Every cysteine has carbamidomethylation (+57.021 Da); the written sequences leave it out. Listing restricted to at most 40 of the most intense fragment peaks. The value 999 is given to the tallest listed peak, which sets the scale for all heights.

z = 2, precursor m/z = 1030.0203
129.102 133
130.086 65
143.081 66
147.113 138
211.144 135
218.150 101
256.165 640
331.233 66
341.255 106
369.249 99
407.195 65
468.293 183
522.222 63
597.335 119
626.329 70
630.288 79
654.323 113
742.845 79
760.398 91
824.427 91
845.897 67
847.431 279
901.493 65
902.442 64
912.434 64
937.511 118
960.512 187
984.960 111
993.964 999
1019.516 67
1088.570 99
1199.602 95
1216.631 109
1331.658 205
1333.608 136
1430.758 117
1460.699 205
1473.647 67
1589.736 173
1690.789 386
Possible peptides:
#1 AALITEEN[Deamidated]QQLSYEHIAK (confidence 98%)
Mods: deamidation on N8
Molecular formula: C90H143N23O32
Precursor error: -0.4 ppm
Intensity explained: 60%
Bonds covered: 16 of 17
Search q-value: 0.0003
Protein match: Titin (TTN, Q8WZ42)
Species: Homo sapiens
Order not shown by the fragments: none
Annotated peaks:
129.102	y1-H2O
130.086	y1-NH3
143.081	b2
147.113	y1
218.150	y2
256.165	b3
331.233	y3
341.255	a4
369.249	b4
468.293	y4
597.335	y5
760.398	y6
845.897	y14(2+)
847.431	y7
902.442	y15(2+)
960.512	y8
1088.570	y9
1199.602	y10-NH3
1216.631	y10
1331.658	y11
1460.699	y12
1589.736	y13
1690.789	y14

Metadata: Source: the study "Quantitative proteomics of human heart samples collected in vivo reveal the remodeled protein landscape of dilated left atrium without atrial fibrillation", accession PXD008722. The sample derives from Homo sapiens. Recorded for this sample: material: right atrium biopsy; clinical group: mitral valve regurgitation; fraction: 1. Protein cleavage by trypsin. The mass spectrometer used was Q Exactive, with HCD as the fragmentation method.